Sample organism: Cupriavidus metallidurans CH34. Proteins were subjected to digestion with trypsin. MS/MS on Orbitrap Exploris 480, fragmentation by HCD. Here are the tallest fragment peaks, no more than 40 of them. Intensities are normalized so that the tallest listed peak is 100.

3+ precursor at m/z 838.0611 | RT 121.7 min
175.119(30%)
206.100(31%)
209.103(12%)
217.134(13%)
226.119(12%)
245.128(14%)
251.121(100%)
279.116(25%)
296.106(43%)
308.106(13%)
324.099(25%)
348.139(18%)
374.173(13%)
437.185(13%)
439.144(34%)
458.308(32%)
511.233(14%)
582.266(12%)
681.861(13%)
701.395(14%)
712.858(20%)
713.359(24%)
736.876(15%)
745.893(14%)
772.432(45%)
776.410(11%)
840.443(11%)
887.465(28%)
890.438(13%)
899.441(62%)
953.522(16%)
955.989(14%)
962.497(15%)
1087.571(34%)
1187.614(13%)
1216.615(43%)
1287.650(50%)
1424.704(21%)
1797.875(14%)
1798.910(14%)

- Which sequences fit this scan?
  MFC[Carbamidomethyl]YLPFEHAESLDAQDIAVR - very high

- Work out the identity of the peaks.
  175.119 → y1
209.103 → int. HA
217.134 → int. PF-CO
245.128 → int. PF
251.121 → a2
279.116 → b2
296.106 → int. C[Carbamidomethyl]Y-CO
308.106 → int. FC[Carbamidomethyl]
324.099 → int. C[Carbamidomethyl]Y
374.173 → int. PFE
437.185 → int. C[Carbamidomethyl]YL
439.144 → b3
458.308 → y4
511.233 → int. PFEH
582.266 → int. PFEHA
701.395 → y6
712.858 → y13++
713.359 → y13++ iso1
772.432 → y7
887.465 → y8
890.438 → y16-H2O++
899.441 → y16++
955.989 → y17++
1087.571 → y10
1216.615 → y11
1287.650 → y12
1424.704 → y13
1797.875 → y16